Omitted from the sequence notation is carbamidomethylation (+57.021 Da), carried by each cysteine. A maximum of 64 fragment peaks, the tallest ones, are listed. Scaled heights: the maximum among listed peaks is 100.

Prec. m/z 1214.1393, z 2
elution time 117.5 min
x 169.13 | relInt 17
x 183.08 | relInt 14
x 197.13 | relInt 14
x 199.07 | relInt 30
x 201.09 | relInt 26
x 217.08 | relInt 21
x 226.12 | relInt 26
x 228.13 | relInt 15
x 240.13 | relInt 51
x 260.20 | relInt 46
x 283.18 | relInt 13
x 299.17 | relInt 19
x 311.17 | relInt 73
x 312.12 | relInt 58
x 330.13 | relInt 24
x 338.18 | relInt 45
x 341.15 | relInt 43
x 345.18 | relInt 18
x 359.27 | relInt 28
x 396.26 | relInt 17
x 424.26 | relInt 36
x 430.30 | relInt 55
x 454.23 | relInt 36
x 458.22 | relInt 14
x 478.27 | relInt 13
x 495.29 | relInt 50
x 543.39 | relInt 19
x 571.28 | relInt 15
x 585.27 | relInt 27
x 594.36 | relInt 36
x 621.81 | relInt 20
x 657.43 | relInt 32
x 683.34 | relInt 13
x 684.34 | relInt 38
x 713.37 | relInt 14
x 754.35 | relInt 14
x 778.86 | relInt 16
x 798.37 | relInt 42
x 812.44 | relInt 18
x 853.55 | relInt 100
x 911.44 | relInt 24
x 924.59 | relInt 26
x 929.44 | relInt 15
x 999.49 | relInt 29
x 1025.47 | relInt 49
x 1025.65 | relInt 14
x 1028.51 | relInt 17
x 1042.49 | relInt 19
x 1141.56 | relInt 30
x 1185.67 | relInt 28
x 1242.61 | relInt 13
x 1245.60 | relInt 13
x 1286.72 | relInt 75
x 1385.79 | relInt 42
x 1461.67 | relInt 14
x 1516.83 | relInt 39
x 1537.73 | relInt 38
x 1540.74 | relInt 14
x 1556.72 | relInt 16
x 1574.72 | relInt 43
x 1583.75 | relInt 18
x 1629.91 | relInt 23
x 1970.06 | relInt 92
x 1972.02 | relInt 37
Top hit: [Acetyl]-ASEKPQDLMVTCTAPVNIAVIK (prob. 99%)
Mods: acetylation on the N-terminus; Formula: C105H179N27O34S2; Monoisotopic mass: 2426.2549 Da; Error: +3.8 ppm; Explained intensity: 81%; Backbone bonds with an ion: 17 of 21; Protein: Diphosphomevalonate decarboxylase (Mvd, Q99JF5); Protein positions: 2-23; Order taken from the database: A1-S2, P5-Q6, P15-V16, I21-K22
Peak assignments: 853.55 is y8, 1970.06 is y18, 1286.72 is y12, 311.17 is int. PVN, 312.12 is b3-H2O, 430.30 is y4, 495.29 is int. PVNIA, 1025.47 is b9-NH3, 260.20 is y2, 1574.72 is b14, 341.15 is int. PQD, 798.37 is b7, 1385.79 is y13, 1516.83 is y14, 684.34 is int. PQDLMV, 424.26 is int. PVNI, 594.36 is int. PVNIAV, 454.23 is int. PQDL, 657.43 is y6, 199.07 is int. SE-H2O, 1141.56 is b10, 999.49 is b18(2+), 1185.67 is y11, 359.27 is y3, 585.27 is int. PQDLM, 201.09 is b2, 924.59 is y9, 226.12 is int. PQ, 911.44 is b8, 330.13 is b3, 1629.91 is y15, 217.08 is int. SE, 621.81 is b11(2+), 299.17 is int. NIA, 1042.49 is b9, 543.39 is y5, 345.18 is int. SEK, 169.13 is int. PV-CO, 778.86 is b14-H2O(2+), 1556.72 is b14-H2O, 228.13 is int. NI, 197.13 is int. PV, 458.22 is b4, 1025.65 is y10, 183.08 is b2-H2O, 1242.61 is b11, 683.34 is b6

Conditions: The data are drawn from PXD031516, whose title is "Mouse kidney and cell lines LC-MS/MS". Organism: Mus musculus. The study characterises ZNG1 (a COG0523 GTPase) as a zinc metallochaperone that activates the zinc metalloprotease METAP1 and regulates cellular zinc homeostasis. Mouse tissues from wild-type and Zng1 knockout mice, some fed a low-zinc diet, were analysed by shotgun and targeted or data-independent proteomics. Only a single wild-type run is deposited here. Sample details: genotype: wild type. Enzymatic digestion was performed using trypsin. Spectra were acquired by HCD fragmentation.